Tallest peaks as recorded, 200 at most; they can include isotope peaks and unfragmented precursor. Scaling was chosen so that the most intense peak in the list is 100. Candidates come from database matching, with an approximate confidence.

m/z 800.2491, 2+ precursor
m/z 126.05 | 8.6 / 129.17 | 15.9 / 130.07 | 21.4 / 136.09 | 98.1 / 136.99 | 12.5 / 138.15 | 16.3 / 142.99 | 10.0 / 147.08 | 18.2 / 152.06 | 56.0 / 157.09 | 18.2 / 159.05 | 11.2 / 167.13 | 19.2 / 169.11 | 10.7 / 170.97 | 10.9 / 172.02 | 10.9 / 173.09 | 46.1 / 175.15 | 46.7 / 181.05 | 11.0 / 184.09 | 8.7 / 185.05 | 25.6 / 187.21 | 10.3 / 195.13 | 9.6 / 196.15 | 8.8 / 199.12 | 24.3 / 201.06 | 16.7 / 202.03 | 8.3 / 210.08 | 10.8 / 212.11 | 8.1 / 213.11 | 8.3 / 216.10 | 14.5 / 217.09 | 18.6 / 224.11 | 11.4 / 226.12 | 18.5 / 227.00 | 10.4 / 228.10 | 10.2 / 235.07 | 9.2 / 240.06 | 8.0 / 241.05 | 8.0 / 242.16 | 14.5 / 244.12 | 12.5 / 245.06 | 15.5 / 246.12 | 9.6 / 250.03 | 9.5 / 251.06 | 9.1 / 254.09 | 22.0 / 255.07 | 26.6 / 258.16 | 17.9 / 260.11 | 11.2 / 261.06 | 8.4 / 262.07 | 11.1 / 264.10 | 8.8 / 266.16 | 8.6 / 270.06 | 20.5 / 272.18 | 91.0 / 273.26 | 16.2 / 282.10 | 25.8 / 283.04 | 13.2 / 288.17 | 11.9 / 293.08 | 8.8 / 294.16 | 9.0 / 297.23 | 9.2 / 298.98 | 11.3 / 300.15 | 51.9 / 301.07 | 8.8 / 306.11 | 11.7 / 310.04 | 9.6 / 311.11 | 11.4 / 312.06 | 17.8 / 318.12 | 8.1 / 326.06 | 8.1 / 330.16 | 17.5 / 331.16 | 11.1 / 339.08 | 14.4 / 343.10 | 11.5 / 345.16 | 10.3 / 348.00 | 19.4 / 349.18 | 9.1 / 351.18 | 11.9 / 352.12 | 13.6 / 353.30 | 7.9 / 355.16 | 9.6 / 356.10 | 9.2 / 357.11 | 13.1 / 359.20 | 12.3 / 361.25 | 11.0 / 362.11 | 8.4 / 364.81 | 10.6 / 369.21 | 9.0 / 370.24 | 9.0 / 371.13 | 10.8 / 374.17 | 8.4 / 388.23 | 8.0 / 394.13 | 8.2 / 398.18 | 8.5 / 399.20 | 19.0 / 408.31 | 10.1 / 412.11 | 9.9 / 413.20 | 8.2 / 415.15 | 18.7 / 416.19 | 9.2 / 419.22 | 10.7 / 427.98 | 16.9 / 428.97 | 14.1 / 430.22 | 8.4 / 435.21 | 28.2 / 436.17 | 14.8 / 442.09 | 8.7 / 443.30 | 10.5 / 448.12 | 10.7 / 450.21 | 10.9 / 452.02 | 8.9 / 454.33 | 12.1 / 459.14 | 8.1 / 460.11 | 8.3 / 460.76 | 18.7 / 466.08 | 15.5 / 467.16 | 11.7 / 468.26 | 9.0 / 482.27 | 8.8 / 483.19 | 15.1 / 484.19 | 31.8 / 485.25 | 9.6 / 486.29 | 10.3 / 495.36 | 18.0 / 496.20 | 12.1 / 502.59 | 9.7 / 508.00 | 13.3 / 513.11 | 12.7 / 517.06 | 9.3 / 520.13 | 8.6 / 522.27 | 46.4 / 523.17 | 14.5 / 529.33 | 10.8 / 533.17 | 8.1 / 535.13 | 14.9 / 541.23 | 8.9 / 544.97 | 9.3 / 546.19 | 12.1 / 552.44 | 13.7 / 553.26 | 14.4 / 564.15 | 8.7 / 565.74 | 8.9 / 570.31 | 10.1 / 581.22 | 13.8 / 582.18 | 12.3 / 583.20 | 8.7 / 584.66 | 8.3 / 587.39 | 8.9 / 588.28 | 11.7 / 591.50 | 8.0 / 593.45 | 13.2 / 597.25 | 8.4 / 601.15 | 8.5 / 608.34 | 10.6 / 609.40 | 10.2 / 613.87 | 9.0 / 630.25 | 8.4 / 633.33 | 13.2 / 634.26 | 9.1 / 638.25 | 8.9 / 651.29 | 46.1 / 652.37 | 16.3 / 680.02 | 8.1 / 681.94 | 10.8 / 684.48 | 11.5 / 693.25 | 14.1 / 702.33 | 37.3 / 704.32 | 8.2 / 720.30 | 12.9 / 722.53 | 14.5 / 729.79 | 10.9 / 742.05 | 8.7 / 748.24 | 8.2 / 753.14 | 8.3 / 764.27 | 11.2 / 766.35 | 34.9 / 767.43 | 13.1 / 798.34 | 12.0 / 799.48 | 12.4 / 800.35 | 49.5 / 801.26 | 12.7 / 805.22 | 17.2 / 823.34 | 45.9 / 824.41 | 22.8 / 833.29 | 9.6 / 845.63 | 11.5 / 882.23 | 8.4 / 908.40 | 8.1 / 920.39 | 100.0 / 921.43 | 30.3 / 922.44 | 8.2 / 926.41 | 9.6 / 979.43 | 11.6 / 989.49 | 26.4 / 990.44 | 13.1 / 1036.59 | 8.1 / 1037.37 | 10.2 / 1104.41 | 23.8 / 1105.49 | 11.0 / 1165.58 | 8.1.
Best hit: S(ph)DDDS(ph)PGDESYPR, 0.99
Chemical formula: C57H84N16O34P2
Calculated mass: 1598.4811 Da
Mass error: +1.6 ppm
Protein: Lysosomal-trafficking regulator (Lyst, P97412)
Organism: Mus musculus
Fragment matches: y1 at 175.15, y2 at 272.18, y3 at 435.21, y4 at 522.27, y5 at 651.29, y6 at 766.35, y7 at 823.34, y8 at 920.39, b2 at 283.04, b4 at 513.11, b5 at 680.02, y1-18 at 157.09, y10-98 at 1104.41, b2-98 at 185.05, b3-98 at 300.15, b4-98 at 415.15, a2 at 255.07, immonium Y at 136.09, y4+i at 523.17, y5+i at 652.37, y6+i at 767.43, y7+i at 824.41, y8+i at 921.43, y10-98+i at 1105.49

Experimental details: The biological source of the sample is Mus musculus. The spectra were recorded on Orbitrap Fusion Lumos. Low-resolution MS/MS; allow 0.5 m/z on fragment masses.